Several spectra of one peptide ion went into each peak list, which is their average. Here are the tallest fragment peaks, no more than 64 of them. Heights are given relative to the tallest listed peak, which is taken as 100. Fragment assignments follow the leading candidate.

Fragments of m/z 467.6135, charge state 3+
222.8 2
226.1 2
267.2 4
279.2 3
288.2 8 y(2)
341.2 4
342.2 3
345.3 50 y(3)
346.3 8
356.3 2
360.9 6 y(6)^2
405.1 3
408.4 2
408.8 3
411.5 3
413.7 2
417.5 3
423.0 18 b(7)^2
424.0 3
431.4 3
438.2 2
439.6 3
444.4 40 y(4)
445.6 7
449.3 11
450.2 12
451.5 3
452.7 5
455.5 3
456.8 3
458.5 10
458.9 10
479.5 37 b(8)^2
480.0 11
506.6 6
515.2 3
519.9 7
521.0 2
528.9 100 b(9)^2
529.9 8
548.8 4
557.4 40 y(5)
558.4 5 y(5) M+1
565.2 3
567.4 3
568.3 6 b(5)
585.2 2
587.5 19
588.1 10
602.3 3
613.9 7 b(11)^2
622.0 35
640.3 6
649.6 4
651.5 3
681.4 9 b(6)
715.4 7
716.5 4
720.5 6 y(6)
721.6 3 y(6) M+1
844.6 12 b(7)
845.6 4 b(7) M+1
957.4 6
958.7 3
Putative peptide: NKPVEIYIVGIR - high, 99%
Calculated mass: 1399.8187 Da | Intensity explained: 56% | Protein: Intermembrane lipid transfer protein vps1302 (vps1302, O42926) | Location: 75-86 | Order not fixed by the main ion series: N1-E5

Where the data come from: The sample material stems from Schizosaccharomyces pombe. The fragmentation method was CID. The fragment scans are low resolution (about ±0.5 m/z).